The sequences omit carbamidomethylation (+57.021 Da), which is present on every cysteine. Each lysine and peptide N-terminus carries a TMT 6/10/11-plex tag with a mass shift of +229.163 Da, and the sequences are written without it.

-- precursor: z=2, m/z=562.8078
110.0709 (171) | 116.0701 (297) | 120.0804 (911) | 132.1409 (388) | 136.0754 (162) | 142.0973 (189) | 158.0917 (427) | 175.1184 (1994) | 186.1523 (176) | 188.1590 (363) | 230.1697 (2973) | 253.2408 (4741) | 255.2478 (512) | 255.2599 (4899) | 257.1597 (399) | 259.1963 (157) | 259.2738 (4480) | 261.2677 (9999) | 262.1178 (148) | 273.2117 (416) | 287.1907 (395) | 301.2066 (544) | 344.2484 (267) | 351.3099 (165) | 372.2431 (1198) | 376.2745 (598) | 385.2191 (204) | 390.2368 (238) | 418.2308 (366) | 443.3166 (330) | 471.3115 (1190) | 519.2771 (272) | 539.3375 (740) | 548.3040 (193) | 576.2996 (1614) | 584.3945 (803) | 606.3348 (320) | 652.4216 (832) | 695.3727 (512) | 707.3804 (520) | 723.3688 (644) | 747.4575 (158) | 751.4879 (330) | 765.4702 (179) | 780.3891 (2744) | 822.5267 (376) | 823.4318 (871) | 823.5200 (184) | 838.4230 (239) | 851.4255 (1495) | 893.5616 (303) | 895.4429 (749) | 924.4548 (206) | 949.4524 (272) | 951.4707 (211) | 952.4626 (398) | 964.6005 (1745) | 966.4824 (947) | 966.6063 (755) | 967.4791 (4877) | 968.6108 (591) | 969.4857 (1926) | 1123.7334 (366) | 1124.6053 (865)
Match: GMTGFGAVR (99%)
Precursor error: -0.1 ppm; Explained intensity: 28%; Bonds covered: 8 of 8; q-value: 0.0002; Neutral mass: 1123.601 Da; Residues whose order the peaks leave open: none
Peak annotations:
mz,ion
175.12,y1+
606.33,y6+
707.38,y7+
838.42,y8+
287.19,b1+
418.23,b2+
519.28,b3+
576.30,b4+
723.37,b5+
780.39,b6+
851.43,b7+
158.09,y1-NH3+
257.16,y2-NH3+
385.22,y4-NH3+
259.20,a1+
390.24,a2+
548.30,a4+
695.37,a5+
823.43,a7+
1124.61,precursor+
120.08,F immonium
230.17,whole tag

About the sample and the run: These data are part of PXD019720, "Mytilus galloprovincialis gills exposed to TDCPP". Organism(s): Mytilus galloprovincialis. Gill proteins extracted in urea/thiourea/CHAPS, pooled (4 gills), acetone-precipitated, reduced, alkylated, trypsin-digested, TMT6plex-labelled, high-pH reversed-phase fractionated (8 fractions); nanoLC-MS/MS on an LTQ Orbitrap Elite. Experimental condition: run type: fraction series; material: gills; mixed conditions: control, solvent control (acetone) and TDCPP 10 µg/L at 7 and 28 days; extract: high pH reversed-phase peptide fraction; fraction: fraction 7. The digest was prepared with trypsin. Data acquired on LTQ Orbitrap Elite.